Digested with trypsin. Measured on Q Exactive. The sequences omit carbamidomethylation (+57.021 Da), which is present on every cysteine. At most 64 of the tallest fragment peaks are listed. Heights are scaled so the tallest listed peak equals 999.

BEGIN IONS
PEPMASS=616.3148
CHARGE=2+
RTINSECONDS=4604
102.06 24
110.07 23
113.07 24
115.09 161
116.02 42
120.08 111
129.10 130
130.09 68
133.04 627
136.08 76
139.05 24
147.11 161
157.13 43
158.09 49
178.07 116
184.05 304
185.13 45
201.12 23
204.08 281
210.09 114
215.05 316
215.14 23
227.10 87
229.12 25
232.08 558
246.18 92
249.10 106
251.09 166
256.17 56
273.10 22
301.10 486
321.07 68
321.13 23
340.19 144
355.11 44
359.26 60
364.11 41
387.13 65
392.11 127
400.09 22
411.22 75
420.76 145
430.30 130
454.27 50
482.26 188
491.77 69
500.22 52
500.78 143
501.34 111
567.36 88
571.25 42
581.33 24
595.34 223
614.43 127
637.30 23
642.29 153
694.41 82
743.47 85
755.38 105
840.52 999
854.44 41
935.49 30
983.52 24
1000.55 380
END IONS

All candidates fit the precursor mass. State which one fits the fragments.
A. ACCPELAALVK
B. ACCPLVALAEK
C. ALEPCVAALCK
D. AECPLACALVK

A
Matched b and y ions stand at 13 for A, 8 for B, 4 for C and 6 for D.

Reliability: 99%
Ion assignments:
102.06 Imm-E
129.10 y1-H2O+
130.09 y1-NH3+
133.04 Imm-C(cam)
147.11 y1+
157.13 int LA-CO
185.13 int LA
204.08 a2+
227.10 int PE
232.08 b2+
246.18 y2+
256.17 int LAA
321.07 int CC
340.19 int PEL
359.26 y3+
364.11 a3+
387.13 int CPE
392.11 b3+
411.22 int PELA
420.76 y8++
430.30 y4+
482.26 int PELAA
491.77 y9-H2O++
500.22 int CPEL
500.78 y9++
501.34 y5+
595.34 int PELAAL
614.43 y6+
743.47 y7+
840.52 y8+
983.52 y9-NH3+
1000.55 y9+